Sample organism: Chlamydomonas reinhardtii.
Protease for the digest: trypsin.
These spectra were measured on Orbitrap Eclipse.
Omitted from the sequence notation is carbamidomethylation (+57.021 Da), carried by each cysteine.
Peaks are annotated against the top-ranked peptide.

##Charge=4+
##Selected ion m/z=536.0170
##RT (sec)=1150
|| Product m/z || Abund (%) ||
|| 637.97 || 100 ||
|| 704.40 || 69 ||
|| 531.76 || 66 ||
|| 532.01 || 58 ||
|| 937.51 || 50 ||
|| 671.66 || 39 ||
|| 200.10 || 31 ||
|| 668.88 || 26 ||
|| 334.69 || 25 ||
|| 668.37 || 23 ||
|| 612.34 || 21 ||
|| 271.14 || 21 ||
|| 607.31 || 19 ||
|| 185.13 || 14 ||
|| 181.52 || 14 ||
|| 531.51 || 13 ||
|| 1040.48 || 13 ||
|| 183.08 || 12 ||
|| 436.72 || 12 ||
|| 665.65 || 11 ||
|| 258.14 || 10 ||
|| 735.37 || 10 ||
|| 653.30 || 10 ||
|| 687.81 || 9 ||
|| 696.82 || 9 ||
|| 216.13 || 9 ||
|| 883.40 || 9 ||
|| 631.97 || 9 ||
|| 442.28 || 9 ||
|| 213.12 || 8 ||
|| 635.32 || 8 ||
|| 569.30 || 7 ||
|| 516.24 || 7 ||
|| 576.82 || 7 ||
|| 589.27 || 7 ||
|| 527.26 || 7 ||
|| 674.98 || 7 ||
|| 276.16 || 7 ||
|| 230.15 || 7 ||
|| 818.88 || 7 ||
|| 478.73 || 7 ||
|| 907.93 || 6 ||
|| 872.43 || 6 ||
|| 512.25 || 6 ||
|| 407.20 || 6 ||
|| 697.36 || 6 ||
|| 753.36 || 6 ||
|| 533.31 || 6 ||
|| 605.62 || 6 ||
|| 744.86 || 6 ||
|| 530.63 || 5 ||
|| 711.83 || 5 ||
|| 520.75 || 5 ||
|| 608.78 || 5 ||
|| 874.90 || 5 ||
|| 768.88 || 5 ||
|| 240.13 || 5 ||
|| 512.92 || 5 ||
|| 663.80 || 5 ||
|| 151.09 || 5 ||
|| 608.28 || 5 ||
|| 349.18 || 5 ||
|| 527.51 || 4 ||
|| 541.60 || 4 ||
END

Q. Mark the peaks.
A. 637.97 = y(16)³⁺; 531.76 = precursor-NH3⁴⁺; 532.01 = precursor-NH3⁴⁺+i; 671.66 = y(17)³⁺; 607.31 = y(5); 531.51 = precursor-H2O⁴⁺; 436.72 = y(7)²⁺; 665.65 = b(17)³⁺; 258.14 = y(2)-H2O; 735.37 = y(6); 213.12 = b(2)-NH3; 635.32 = b(11)²⁺; 569.30 = int(PSLRD); 276.16 = y(2); 230.15 = b(2); 478.73 = y(16)⁴⁺; 907.93 = y(15)²⁺; 872.43 = y(7); 512.25 = b(13)³⁺; 407.20 = y(3); 697.36 = int(PSLRDQ); 605.62 = y(15)³⁺; 608.78 = y(10)²⁺+i; 663.80 = y(11)-NH3²⁺; 608.28 = y(10)²⁺

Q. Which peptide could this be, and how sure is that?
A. {"KTPSLRDQPMDHQSLMEK": "high"}
Probable second peptide in the scan: AQALASKPATPEAPVR [z=3] - 200.10 = b(2); 271.14 = b(3); 442.28 = y(4); 668.37 = y(6); 937.51 = y(9)